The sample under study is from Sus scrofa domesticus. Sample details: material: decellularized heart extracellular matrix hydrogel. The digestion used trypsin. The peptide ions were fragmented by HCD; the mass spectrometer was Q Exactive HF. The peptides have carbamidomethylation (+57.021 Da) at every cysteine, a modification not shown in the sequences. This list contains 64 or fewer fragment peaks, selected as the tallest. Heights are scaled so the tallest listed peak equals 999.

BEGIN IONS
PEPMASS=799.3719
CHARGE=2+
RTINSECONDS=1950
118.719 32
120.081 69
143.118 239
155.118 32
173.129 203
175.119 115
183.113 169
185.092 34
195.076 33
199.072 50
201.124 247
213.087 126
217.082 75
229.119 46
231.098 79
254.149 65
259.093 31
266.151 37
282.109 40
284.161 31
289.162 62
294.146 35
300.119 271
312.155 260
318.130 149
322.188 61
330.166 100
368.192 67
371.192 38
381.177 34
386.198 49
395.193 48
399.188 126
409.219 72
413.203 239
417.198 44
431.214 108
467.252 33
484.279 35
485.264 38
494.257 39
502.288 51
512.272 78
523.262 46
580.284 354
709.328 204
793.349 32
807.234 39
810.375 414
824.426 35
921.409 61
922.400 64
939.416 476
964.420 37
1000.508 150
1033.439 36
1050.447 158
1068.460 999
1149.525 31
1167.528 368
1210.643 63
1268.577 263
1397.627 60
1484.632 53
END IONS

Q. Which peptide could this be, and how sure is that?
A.
1) LSETVEETEGNSFR: 99%

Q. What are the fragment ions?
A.
- 120.08: immonium F
- 173.13: a2
- 175.12: y1
- 183.11: b2-H2O
- 199.07: SE-H2O internal
- 201.12: b2
- 213.09: ET-H2O internal
- 217.08: SE internal
- 229.12: VE internal
- 231.10: ET internal
- 259.09: EE internal
- 300.12: SET-H2O internal
- 312.16: b3-H2O
- 318.13: SET internal
- 322.19: y2
- 330.17: b3
- 409.22: y3
- 413.20: b4-H2O
- 417.20: SETV internal
- 431.21: b4
- 512.27: b5-H2O
- 523.26: y4
- 580.28: y5
- 709.33: y6
- 793.35: y7-NH3
- 810.38: y7
- 921.41: y8-H2O
- 939.42: y8
- 1050.45: y9-H2O
- 1068.46: y9
- 1149.53: y10-H2O
- 1167.53: y10
- 1268.58: y11
- 1397.63: y12